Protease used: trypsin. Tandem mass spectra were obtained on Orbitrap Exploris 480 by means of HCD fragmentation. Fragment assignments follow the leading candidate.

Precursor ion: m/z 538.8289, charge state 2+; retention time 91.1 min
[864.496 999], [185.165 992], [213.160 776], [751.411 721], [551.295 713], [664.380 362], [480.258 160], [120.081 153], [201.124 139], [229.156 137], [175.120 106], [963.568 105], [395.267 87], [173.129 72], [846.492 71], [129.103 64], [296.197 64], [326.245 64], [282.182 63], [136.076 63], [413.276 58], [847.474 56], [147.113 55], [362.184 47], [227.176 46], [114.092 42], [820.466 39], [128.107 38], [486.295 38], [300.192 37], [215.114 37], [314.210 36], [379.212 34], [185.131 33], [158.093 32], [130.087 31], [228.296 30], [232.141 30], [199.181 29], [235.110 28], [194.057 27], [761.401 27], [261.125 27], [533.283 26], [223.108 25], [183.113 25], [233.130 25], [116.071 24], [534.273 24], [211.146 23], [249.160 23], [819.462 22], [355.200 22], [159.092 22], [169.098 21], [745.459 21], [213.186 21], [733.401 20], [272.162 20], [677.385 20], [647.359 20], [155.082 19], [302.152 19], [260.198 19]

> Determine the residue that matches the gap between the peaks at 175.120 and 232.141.
Gap of 57.021 observed, consistent with residue mass 57.021 for glycine (G).

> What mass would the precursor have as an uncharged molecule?
Taking the proton mass 1.00728 off the m/z and then multiplying by 2 gives 1075.643 Da.

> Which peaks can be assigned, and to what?
864.496 is y8+, 185.165 is a2+, 213.160 is b2+, 751.411 is y7+, 551.295 is y5+, 664.380 is y6+, 480.258 is y4+, 120.081 is imm(F), 201.124 is internal-LS, 175.120 is y1+, 963.568 is y9+, 395.267 is b4-H2O+, 173.129 is internal-LS-CO, 846.492 is y8-H2O+, 296.197 is internal-LSI-H2O, 326.245 is b3+, 282.182 is internal-VLS-H2O, 413.276 is b4+, 847.474 is y8-NH3+, 362.184 is y3-NH3+, 300.192 is internal-VLS, 215.114 is y2-NH3+, 314.210 is internal-LSI, 379.212 is y3+, 185.131 is internal-IA, 158.093 is y1-NH3+, 232.141 is y2+, 533.283 is y5-H2O+, 183.113 is internal-LS-H2O, 534.273 is y5-NH3+, 733.401 is y7-H2O+, 272.162 is internal-SIA, 647.359 is y6-NH3+

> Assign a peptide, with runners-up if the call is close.
IVLSIATFGR (confident)

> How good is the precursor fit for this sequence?
Against the calculated m/z of 538.8268, the error is +4.0 ppm.

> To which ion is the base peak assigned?
m/z 864.496 corresponds to y8+, i.e. the last 8 residues (LSIATFGR), charge 1+.